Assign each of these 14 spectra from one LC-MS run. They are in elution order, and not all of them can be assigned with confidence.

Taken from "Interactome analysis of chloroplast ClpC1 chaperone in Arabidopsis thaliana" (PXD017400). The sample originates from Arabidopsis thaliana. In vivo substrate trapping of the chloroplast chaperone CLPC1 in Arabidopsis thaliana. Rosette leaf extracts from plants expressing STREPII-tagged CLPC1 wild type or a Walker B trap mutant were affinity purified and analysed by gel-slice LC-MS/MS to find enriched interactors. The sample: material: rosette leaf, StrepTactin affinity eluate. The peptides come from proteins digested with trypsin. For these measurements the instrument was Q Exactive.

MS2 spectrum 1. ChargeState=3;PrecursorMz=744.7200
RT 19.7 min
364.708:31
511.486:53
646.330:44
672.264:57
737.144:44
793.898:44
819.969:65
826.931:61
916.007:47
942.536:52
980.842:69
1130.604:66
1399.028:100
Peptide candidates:
- ASSSSSSPIQAVSTPAKPETATK	about even, 60%
- anything else	about even, 40%
Precursor neutral mass: 2231.138 Da
Assignments:
646.330 y(6)
793.898 b(17)^2+
819.969 y(16)^2+
942.536 y(9)
1130.604 y(11)

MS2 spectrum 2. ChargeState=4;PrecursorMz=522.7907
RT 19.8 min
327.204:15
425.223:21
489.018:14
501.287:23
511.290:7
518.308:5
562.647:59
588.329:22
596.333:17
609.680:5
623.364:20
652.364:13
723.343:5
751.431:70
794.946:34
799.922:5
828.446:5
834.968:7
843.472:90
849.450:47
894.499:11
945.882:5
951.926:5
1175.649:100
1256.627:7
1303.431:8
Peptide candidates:
- VTTTPSPTKPTKPETFISR	highly likely, 90%
Modified residues: none | Formula: C93H154N24O30 | Calculated mass: 2087.1263 Da | Precursor neutral mass: 2087.134 Da | Cleavage: one end was not made by the enzyme
Assignments:
327.204 int(PTK)
425.223 y(7)^2+
501.287 y(13)^3+
511.290 int(PSPTK)
562.647 y(15)^3+
588.329 y(10)^2+
596.333 y(16)^3+
609.680 b(17)^3+
623.364 y(5)
751.431 y(13)^2+
794.946 y(14)^2+
834.968 y(15)-NH3^2+
843.472 y(15)^2+
849.450 y(7)
1175.649 y(10)

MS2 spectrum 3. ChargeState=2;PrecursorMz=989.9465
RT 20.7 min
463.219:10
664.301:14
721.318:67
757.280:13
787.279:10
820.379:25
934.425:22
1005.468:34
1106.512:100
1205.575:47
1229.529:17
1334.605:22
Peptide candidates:
- MVGENNEVTANVGGGSS(+27.99)SNK	less likely, 15%
- MVGENNEVTANVGGGSSS(+27.99)NK	less likely, 15%
- anything else	more likely than not, 70%
Localization is not certain.
Precursor neutral mass: 1977.878 Da
Assignments under the best match:
463.219 y(4)
664.301 y(7)
721.318 y(8)
757.280 b(7)-NH3
820.379 y(9)
934.425 y(10)
1005.468 y(11)
1106.512 y(12)
1205.575 y(13)
1334.605 y(14)

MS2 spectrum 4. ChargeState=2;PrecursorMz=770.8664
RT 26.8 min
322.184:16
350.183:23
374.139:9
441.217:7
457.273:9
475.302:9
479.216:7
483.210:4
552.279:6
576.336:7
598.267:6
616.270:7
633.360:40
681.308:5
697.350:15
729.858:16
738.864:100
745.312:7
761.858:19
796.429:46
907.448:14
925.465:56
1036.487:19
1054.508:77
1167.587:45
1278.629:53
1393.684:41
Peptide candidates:
- M(+15.99)PT(+27.99)LEEYGTNLTK	highly likely, 85%
- anything else	less likely, 15%
Modified residues: oxidation on M1 and formylation on T3 | Formula: C66H105N15O25S | Calculated mass: 1539.7127 Da | Precursor neutral mass: 1539.718 Da
Assignments:
374.139 b(3)
457.273 y(4)-H2O
576.336 y(5)
616.270 b(5)
633.360 y(6)
681.308 b(6)-CH4SO
697.350 y(12)^2+
738.864 p-CH4SO^2+
745.312 b(6)
761.858 p-H2O^2+
796.429 y(7)
907.448 y(8)-H2O
925.465 y(8)
1036.487 y(9)-H2O
1054.508 y(9)
1167.587 y(10)
1278.629 y(11)-H2O
1393.684 y(12)

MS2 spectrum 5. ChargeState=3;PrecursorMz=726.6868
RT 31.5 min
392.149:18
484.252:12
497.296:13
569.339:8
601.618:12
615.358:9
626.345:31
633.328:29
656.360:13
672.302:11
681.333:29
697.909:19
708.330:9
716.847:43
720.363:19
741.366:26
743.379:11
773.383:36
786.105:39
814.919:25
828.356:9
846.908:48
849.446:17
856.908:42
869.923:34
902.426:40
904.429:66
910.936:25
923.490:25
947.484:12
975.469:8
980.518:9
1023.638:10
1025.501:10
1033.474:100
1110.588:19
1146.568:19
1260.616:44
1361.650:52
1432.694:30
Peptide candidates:
- DGALQM(+15.99)LATNIEYDEHKGR via the M+1 peak	almost certain, 99%
Modified residues: oxidation on M6 | Formula: C91H145N27O33S | Calculated mass: 2176.0219 Da | Precursor neutral mass: 2177.039 Da (M+1 peak)
Assignments:
497.296 y(4)
626.345 y(5)
681.333 y(11)^2+
708.330 y(12)-NH3^2+
716.847 y(12)^2+
741.366 y(6)
773.383 y(13)^2+
846.908 y(14)^2+
902.426 y(15)-NH3^2+
904.429 y(7)
910.936 y(15)^2+
1033.474 y(8)
1146.568 y(9)
1260.616 y(10)
1361.650 y(11)
1432.694 y(12)

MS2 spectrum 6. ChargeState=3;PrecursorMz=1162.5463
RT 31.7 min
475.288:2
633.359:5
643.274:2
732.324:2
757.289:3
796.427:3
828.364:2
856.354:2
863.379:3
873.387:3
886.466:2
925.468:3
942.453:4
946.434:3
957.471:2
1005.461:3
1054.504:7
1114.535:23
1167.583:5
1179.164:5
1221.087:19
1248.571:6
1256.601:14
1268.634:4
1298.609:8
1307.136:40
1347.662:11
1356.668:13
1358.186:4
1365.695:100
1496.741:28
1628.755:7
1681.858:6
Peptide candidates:
- MVGENNEVTANVGGGSSSNK(+57.02)MPTLEEYGTNLTK	about even, 40%
- anything else	about even, 60%
Precursor neutral mass: 3484.617 Da
Assignments:
475.288 y(4)
633.359 y(6)
757.289 b(7)-NH3
796.427 y(7)
856.354 b(8)-NH3
873.387 b(8)
925.468 y(8)
1054.504 y(9)
1114.535 y(21)^2+
1167.583 y(10)
1221.087 y(23)^2+
1256.601 y(24)^2+
1268.634 y(11)
1298.609 y(25)-NH3^2+
1307.136 y(25)^2+
1356.668 y(26)^2+
1365.695 y(12)
1496.741 y(13)
1681.858 y(14)

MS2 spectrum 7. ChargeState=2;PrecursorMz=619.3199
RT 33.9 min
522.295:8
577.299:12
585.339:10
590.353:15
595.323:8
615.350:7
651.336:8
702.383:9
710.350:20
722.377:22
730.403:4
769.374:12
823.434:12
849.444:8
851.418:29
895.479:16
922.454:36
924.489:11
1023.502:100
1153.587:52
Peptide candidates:
- TLTAEAES(+27.99)FLK	highly likely, 85%
- anything else	less likely, 15%
Modified residues: formylation on S8 | Formula: C55H88N12O20 | Calculated mass: 1236.6238 Da | Precursor neutral mass: 1236.625 Da
Assignments:
522.295 y(4)
651.336 y(5)
722.377 y(6)
851.418 y(7)
922.454 y(8)
1023.502 y(9)

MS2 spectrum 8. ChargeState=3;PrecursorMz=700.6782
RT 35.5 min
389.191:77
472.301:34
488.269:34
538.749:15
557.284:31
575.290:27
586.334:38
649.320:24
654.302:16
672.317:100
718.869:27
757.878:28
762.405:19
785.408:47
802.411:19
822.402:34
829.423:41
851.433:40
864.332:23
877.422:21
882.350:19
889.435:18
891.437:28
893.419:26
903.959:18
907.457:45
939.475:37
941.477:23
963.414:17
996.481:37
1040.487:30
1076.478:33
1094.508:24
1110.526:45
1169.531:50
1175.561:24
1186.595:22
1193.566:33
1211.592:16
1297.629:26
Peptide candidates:
- AM(+15.99)VEELLKEYDNVC(+57.02)TLR via the M+1 peak	highly likely, 85%
- anything else	less likely, 15%
Modified residues: oxidation on M2 and carbamidomethylation on C14 | Formula: C89H147N23O31S2 | Calculated mass: 2098.0075 Da | Precursor neutral mass: 2099.013 Da (M+1 peak)
Assignments:
649.320 y(10)^2+
762.405 y(6)
802.411 b(7)
877.422 y(7)
891.437 y(14)^2+
1040.487 y(8)
1169.531 y(9)
1297.629 y(10)

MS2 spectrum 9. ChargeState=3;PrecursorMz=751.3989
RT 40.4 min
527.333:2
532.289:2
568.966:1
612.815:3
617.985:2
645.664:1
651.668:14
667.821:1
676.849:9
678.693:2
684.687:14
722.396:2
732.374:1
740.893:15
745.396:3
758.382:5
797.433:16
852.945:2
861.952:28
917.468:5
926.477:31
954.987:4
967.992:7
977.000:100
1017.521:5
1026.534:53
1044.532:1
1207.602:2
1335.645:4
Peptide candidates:
- SLVTEELKQYFRPEFLN(-17.03)R	more likely than not, 70%
- anything else	less likely, 30%
Precursor neutral mass: 2251.175 Da
Assignments:
532.289 y(4)
612.815 y(9)^2+
651.668 y(15)^3+
676.849 y(10)^2+
684.687 y(16)^3+
732.374 y(11)-NH3^2+
740.893 y(11)^2+
745.396 p-H2O^3+
758.382 y(6)
797.433 y(12)^2+
852.945 y(13)-H2O^2+
861.952 y(13)^2+
917.468 y(14)-H2O^2+
926.477 y(14)^2+
967.992 y(15)-H2O^2+
977.000 y(15)^2+
1017.521 y(16)-H2O^2+
1026.534 y(16)^2+
1044.532 y(8)-NH3
1207.602 y(9)-NH3
1335.645 y(10)-NH3

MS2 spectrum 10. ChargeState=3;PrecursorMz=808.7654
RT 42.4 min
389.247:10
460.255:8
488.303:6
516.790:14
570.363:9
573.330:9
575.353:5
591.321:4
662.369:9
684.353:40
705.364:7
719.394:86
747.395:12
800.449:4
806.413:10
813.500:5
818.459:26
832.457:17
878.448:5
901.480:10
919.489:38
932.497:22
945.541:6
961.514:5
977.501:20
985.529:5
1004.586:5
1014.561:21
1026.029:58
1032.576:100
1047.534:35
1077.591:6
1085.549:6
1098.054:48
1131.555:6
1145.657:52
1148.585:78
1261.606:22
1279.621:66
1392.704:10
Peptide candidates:
- TVDFKNTLLIMTS(+27.99)NVGSSVIEK	highly likely, 90%
Modified residues: formylation on S13 | Formula: C106H178N26O36S | Calculated mass: 2423.2618 Da | Precursor neutral mass: 2423.274 Da
Assignments:
389.247 y(3)
460.255 b(8)^2+
488.303 y(4)
516.790 b(9)^2+
573.330 b(10)^2+
591.321 b(5)
662.369 y(6)
705.364 b(6)
719.394 y(7)
800.449 y(8)-H2O
806.413 b(7)
818.459 y(8)
901.480 b(8)-H2O
919.489 b(8)
932.497 y(9)
1014.561 b(9)-H2O
1032.576 b(9)
1047.534 y(10)
1131.555 y(11)-NH3
1145.657 b(10)
1148.585 y(11)
1261.606 y(12)-H2O
1279.621 y(12)
1392.704 y(13)

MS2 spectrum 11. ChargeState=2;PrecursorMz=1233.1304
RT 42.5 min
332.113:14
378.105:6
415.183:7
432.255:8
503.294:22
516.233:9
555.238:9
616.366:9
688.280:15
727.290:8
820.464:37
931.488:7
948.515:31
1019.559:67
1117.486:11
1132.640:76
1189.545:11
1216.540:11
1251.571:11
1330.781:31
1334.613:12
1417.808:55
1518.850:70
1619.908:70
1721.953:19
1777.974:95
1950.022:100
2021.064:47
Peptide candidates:
- TN(+0.98)DLAGDGTTTSVVLAQGFIAEGVK	highly likely, 95%
Modified residues: deamidation on N2 | Formula: C106H173N27O40 | Calculated mass: 2464.2333 Da | Precursor neutral mass: 2464.246 Da
Assignments:
332.113 b(3)
415.183 int(N(+0.98)DLA)
516.233 b(5)
555.238 b(6)-H2O
616.366 y(6)
688.280 b(7)
727.290 b(8)-H2O
820.464 y(8)
931.488 y(9)-NH3
948.515 y(9)
1019.559 y(10)
1132.640 y(11)
1216.540 b(13)-H2O
1330.781 y(13)
1417.808 y(14)
1518.850 y(15)
1619.908 y(16)
1777.974 y(18)
1950.022 y(20)
2021.064 y(21)

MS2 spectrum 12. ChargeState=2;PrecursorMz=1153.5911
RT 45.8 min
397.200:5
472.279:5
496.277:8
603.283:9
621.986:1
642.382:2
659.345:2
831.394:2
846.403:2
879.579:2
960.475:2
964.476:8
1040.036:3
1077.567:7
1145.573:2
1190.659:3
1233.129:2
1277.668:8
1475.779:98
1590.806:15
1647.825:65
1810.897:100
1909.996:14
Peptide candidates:
- LDPAVYGDPTSLITW(+31.99)EIVER	less likely, 35%
- anything else	more likely than not, 65%
Precursor neutral mass: 2305.168 Da
Assignments:
496.277 b(5)
603.283 int(PAVYGD)
659.345 b(6)
831.394 b(8)
846.403 y(6)-NH3
964.476 y(7)
1077.567 y(8)
1190.659 y(9)
1277.668 y(10)
1475.779 y(12)
1590.806 y(13)
1647.825 y(14)
1810.897 y(15)

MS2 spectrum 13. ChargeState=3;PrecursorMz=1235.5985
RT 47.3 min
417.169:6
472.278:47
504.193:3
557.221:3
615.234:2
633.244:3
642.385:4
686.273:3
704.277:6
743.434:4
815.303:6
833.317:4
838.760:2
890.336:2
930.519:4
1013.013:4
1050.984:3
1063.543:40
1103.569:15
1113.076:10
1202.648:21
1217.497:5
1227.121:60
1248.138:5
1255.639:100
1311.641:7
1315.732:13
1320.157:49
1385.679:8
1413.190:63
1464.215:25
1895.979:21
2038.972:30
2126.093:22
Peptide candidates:
- M(+15.99)SKAESETGEEGPMVTESDIQHIVSSWTGIPVEK	highly likely, 90%
Modified residues: oxidation on M1 | Formula: C157H250N40O59S2 | Calculated mass: 3703.7233 Da | Precursor neutral mass: 3703.774 Da | Cleavage: one end was not made by the enzyme
Assignments:
472.278 y(4)
633.244 b(6)-NH3
642.385 y(6)
743.434 y(7)
1013.013 y(18)^2+
1063.543 y(19)^2+
1103.569 y(10)
1113.076 y(20)^2+
1202.648 y(11)
1227.121 y(22)^2+
1255.639 y(23)^2+
1311.641 y(24)-NH3^2+
1315.732 y(12)
1320.157 y(24)^2+
1413.190 y(26)^2+
1895.979 y(17)
2126.093 y(19)

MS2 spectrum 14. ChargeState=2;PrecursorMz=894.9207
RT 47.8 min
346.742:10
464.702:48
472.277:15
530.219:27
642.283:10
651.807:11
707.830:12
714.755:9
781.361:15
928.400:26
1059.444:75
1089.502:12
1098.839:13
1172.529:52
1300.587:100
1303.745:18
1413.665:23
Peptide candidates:
- AHPDVFNM(+15.99)MLQILED	highly likely, 85%
- anything else	less likely, 15%
Modified residues: oxidation on M8 | Formula: C78H121N19O25S2 | Calculated mass: 1787.8222 Da | Precursor neutral mass: 1787.827 Da | Cleavage: one end was not made by the enzyme
Assignments:
464.702 b(8)^2+
530.219 b(9)^2+
642.283 b(11)-NH3^2+
781.361 b(7)
928.400 b(8)
1059.444 b(9)
1172.529 b(10)
1300.587 b(11)
1413.665 b(12)